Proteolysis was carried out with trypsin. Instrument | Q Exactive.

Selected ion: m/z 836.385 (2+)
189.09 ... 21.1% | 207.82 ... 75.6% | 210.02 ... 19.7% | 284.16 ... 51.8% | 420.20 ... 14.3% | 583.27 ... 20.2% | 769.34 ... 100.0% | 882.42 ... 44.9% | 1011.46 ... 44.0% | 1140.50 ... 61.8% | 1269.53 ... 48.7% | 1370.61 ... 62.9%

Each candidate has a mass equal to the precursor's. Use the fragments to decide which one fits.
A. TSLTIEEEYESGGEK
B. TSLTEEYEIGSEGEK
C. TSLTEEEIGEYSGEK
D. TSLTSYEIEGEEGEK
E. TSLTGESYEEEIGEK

Which one? C, TSLTEEEIGEYSGEK. Matches (b and y ions) = 4 for A, 5 for B, 9 for C, 3 for D and 3 for E.

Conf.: firm
Marked peaks:
- y4, 420.20
- y5, 583.27
- y7, 769.34
- y8, 882.42
- y9, 1011.46
- y10, 1140.50
- y11, 1269.53
- y12, 1370.61
- b2, 189.09
- b3-H2O, 284.16